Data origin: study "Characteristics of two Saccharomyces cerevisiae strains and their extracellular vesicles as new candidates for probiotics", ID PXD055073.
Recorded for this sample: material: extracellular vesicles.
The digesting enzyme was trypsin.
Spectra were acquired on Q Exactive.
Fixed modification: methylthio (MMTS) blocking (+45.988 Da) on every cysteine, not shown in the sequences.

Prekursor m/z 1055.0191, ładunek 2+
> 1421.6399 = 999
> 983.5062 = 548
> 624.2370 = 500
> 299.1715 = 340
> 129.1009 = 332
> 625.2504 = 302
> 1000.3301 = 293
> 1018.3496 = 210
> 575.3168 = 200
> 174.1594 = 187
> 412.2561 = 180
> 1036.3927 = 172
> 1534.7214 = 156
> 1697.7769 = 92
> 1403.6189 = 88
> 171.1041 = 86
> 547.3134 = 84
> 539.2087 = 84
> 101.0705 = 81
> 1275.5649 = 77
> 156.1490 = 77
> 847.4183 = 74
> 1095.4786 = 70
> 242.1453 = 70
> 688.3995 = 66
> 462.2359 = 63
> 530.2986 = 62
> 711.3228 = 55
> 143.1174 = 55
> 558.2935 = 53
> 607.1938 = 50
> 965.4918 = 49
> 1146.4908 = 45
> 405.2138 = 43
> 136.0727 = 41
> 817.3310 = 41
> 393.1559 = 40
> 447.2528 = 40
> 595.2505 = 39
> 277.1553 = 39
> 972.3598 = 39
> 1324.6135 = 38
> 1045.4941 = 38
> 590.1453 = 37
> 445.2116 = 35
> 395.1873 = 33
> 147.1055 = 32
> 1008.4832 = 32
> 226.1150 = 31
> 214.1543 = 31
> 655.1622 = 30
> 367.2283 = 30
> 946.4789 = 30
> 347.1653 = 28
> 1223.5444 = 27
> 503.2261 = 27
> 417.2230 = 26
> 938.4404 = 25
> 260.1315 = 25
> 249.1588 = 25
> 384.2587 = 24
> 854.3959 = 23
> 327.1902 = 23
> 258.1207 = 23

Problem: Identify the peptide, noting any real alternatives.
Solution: {"GIQIYIPTQCVNQSELEK": "99%"}

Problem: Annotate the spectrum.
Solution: 101.0705 Imm-Q; 129.1009 y(1)-H2O; 136.0727 Imm-Y; 143.1174 a(2); 299.1715 b(3); 384.2587 a(4); 405.2138 QIY internal; 412.2561 b(4); 558.2935 b(5)-NH3; 575.3168 b(5); 688.3995 b(6); 711.3228 y(12)(2+); 847.4183 y(7); 946.4789 y(8); 1095.4786 y(9); 1223.5444 y(10); 1403.6189 y(12)-H2O; 1421.6399 y(12); 1534.7214 y(13); 1697.7769 y(14)